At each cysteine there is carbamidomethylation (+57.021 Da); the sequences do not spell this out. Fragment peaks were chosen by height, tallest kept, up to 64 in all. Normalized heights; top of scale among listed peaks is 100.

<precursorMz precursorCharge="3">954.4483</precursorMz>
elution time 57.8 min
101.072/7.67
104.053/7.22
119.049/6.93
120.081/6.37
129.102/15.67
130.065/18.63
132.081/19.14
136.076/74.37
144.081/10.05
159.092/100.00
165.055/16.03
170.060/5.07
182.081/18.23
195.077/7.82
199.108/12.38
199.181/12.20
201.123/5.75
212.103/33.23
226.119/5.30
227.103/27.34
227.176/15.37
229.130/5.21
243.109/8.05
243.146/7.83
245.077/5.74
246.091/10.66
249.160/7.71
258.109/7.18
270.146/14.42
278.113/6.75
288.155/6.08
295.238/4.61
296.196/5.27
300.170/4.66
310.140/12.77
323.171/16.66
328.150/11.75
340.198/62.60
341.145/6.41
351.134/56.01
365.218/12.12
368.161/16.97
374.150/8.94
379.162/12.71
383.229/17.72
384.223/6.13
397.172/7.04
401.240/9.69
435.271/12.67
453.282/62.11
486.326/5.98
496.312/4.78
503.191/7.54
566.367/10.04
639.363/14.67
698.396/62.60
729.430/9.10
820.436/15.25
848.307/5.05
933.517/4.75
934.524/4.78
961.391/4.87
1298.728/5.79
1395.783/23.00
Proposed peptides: {"MNQETDELYNPETSLYLPNKIWY": "90%"}
Explained intensity: 44%
Backbone bonds with an ion: 9 of 22
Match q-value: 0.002
Cleavage: one end was not made by the enzyme
Order not fixed by the main ion series: M1-N2, T5-E7, Y9-Y16, P18-I21
Assignments:
ion	m/z
y1	182.081
y2	368.161
y6	820.436
y7	933.517
b2	246.091
b3	374.150
b4	503.191
b7	848.307
b8	961.391
internal PET-H2O	310.140
internal PET	328.150
internal PNK	340.198
internal NPE	341.145
internal LPNK	453.282
internal PNKIW	639.363
immonium Q	101.072
immonium M	104.053
immonium Y	136.076
immonium W	159.092
y7 M+1	934.524

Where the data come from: The sample was taken from Macrostomum lignano. Conditions of this sample: strain: DV1. Proteins were digested with trypsin. Fragmentation: HCD; instrument: Q Exactive.